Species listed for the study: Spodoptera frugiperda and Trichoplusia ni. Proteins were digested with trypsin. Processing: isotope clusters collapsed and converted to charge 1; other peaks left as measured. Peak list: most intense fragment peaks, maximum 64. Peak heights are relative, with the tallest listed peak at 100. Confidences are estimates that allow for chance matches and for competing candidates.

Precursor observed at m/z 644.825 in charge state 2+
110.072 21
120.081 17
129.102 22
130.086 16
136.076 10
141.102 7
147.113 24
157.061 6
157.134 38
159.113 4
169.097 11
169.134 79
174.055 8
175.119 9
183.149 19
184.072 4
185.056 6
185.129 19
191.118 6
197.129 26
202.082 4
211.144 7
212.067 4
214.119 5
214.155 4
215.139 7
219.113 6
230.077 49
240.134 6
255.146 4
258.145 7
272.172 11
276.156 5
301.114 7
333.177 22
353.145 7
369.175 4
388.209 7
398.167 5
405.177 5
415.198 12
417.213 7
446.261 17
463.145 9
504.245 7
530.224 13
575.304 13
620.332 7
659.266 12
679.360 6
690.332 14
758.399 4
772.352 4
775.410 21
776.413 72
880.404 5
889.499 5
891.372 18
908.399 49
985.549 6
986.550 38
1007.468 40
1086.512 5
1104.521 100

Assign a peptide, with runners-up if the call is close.
  LAPVW(diox)DELGEK 0.90

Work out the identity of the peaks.
147.113 y1, 276.156 y2, 333.177 y3, 446.261 y4, 575.304 y5, 690.332 y6, 908.399 y7, 1007.468 y8, 1104.521 y9, 185.129 b2, 129.102 y1-H2O, 130.086 y1-NH3, 258.145 y2-H2O, 891.372 y7-NH3, 1086.512 y9-H2O, 157.134 a2, 415.198 internal-PVW(diox), 463.145 internal-W(diox)DE, 530.224 internal-PVW(diox)D, 659.266 internal-PVW(diox)DE, 772.352 internal-PVW(diox)DEL

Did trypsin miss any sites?
No missed sites.

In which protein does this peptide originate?
Protein disulfide-isomerase (LOC118272081, A0A9R0D8G2, Spodoptera frugiperda), residues 400 to 410.

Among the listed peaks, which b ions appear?
b2.

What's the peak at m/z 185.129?
That's b2 at m/z 185.129, in other words the first 2 residues (LA), charge 1+.